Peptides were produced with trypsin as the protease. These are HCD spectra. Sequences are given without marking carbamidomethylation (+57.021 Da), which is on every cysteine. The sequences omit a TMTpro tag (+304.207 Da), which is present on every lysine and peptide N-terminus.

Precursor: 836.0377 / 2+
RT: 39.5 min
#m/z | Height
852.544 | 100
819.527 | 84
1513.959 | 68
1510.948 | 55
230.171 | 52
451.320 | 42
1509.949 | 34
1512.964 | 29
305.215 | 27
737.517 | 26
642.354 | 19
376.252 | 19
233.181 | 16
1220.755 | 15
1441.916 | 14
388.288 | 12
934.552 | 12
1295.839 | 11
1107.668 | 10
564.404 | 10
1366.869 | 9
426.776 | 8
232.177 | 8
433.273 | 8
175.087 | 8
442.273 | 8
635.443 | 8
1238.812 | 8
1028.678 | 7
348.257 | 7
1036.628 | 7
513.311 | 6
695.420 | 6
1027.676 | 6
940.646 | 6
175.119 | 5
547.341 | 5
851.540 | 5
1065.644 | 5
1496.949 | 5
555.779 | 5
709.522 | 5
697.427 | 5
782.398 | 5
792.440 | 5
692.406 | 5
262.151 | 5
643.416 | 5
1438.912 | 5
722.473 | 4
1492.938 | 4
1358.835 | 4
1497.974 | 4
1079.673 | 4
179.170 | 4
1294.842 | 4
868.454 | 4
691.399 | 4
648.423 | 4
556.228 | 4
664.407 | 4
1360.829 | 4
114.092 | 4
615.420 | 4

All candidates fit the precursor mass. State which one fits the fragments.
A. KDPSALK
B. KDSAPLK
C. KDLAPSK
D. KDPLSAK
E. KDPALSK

A
Matched b and y ions stand at 11 for A, 8 for B, 6 for C, 7 for D and 7 for E.

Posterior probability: 0.99
Interpreted peaks:
* 451.320 = y(1) +K
* 564.404 = y(2) +L
* 635.443 = y(3) +A
* 722.473 = y(4) +S
* 819.527 = y(5) +P
* 934.552 = y(6) +D
* 737.517 = b(1) +K
* 852.544 = b(2) +D
* 1036.628 = b(4) +PS
* 1107.668 = b(5) +A
* 1220.755 = b(6) +L
* 709.522 = a(1)
* 1079.673 = a(5)
* 305.215 = cleaved tag